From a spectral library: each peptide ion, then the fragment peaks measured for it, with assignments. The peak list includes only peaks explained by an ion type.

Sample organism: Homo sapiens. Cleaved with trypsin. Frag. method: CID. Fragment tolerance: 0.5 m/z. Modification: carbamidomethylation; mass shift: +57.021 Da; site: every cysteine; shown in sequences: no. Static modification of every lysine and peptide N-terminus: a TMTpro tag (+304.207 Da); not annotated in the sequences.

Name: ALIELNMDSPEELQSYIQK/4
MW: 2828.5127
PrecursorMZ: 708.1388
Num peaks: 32
290.17 7 y2++
346.75 7 y3++
451.35 48 y1
479.94 37 b6++
489.41 8 b2
535.86 6 y6++
545.37 57 b7++
562.38 13 y2-NH3
579.42 82 y2
580.43 15 y2 isotope
602.62 29 b3
646.57 61 b9++
692.46 33 y3
695.29 8 b10++
731.56 48 b4
732.50 10 b4 isotope
761.05 7 y10-H2O++
770.12 80 y10++
804.68 9 y11-H2O++
813.71 48 y11++
844.63 23 b5
862.03 7 y12-H2O++
871.09 100 y12++
880.79 15 b13++
958.62 13 b6
959.66 6 b6 isotope
979.29 17 b15-H2O++
987.97 6 b15++
993.42 13 y14++
1060.74 23 b16-H2O++
1126.31 7 b17++
1291.74 7 b9
Probability correct: 99%

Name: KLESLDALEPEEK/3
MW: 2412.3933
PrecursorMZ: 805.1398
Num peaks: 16
403.94 18 y4++
451.47 19 y1
490.39 14 b3++
580.52 14 y2
590.56 13 b5++
648.12 100 b6++
683.56 97 b7++
740.25 96 b8++
788.65 7 y4-H2O
917.65 18 b11++ or y5-H2O
935.73 23 y5
982.13 8 b12++
1119.77 22 y7
1120.67 10 y7 isotope
1234.73 6 y8
1608.31 10 b9
Probability correct: 99%

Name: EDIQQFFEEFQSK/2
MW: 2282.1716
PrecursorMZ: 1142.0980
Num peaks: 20
451.34 36 y1
538.46 59 y2
549.28 100 b2
550.31 30 b2 isotope
662.42 55 b3
666.44 39 y3
790.51 57 b4
813.59 59 y4
918.53 71 b5
919.55 33 b5 isotope
942.52 63 y5
943.60 38 y5 isotope
1065.67 59 b6
1071.63 47 y6
1072.58 40 y6 isotope
1218.70 59 y7
1341.71 53 b8
1365.86 43 y8
1470.73 50 b9
1604.91 27 y10-NH3
Probability correct: 99%

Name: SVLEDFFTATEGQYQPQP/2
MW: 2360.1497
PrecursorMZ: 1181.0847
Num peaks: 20
341.29 39 y3
451.38 46 y4-H2O
469.42 24 y4
817.58 27 y7
995.77 37 b6
1047.75 55 y9
1118.88 33 y10
1142.90 69 b7
1143.89 63 b7 isotope
1219.82 19 y11
1225.82 23 b8-H2O
1243.95 29 b8
1297.00 23 b9-H2O
1314.99 100 b9
1316.00 96 b9 isotope
1416.08 52 b10
1417.03 46 b10 isotope
1545.12 69 b11
1730.24 35 b13
1893.31 34 b14
Probability correct: 99%